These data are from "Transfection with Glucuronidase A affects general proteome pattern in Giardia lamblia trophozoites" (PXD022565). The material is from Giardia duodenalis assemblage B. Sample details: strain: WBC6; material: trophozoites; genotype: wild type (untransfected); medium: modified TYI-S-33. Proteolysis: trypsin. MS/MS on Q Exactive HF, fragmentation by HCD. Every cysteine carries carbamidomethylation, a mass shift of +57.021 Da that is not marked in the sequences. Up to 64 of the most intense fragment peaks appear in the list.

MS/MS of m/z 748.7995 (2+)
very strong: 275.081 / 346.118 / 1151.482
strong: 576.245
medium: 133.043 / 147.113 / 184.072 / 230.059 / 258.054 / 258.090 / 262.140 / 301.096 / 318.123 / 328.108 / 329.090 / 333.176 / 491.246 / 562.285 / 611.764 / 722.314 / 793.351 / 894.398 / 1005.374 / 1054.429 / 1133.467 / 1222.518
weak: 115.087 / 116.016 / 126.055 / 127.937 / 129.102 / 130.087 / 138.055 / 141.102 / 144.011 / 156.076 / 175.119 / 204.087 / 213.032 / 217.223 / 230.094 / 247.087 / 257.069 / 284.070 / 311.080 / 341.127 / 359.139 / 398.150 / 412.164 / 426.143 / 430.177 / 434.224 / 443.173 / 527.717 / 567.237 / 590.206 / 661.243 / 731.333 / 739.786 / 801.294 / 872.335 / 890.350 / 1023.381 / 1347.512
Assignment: CNAPCTACAGTADK 99%
Modified residues: only the fixed ones
Elemental formula: C56H93N19O23S3
Bond coverage: 12 of 13
Assignments:
y1-H2O 129.102
y1-NH3 130.087
a1 133.043
y1 147.113
int PC-CO 230.094
a2 247.087
b2-H2O 257.069
b2-NH3 258.054
int PC 258.090
y2 262.140
b2 275.081
a3 318.123
b3-H2O 328.108
b3-NH3 329.090
y3 333.176
int PCT-H2O 341.127
b3 346.118
int PCT 359.139
b4-NH3 426.143
int APCT 430.177
y4 434.224
b4 443.173
y5 491.246
y10²⁺ 527.717
y6 562.285
y11-H2O²⁺ 567.237
y11²⁺ 576.245
int PCTAC 590.206
y12²⁺ 611.764
int PCTACA 661.243
y7 722.314
y8 793.351
y9 894.398
y10 1054.429
y11-H2O 1133.467
y11 1151.482
y12 1222.518